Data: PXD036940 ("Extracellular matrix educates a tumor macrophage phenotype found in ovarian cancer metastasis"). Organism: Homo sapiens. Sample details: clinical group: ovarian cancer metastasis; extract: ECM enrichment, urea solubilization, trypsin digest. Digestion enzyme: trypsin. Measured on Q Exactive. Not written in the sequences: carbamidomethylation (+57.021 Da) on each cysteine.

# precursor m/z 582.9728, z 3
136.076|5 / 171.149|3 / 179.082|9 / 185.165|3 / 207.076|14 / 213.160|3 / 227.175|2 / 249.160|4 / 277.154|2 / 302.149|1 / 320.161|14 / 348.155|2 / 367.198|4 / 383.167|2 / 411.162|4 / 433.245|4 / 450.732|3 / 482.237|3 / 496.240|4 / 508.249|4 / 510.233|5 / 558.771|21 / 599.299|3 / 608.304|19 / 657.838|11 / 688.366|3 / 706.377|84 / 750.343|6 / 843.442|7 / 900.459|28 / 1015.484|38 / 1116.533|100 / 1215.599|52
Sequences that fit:
* (carb)-YLIVVTDGHPLEGYK (moderate)
Interpreted peaks: 136.076: imm(Y), 179.082: a1, 185.165: IV-CO internal, 207.076: b1, 213.160: IV internal, 227.175: LI internal, 302.149: b2-H2O, 320.161: b2, 367.198: y3, 411.162: TDGH internal, 433.245: b3, 450.732: y8++, 496.240: y4, 508.249: y9++, 558.771: y10++, 599.299: y11-H2O++, 608.304: y11++, 657.838: y12++, 688.366: y6-H2O, 706.377: y6, 843.442: y7, 900.459: y8, 1015.484: y9, 1116.533: y10, 1215.599: y11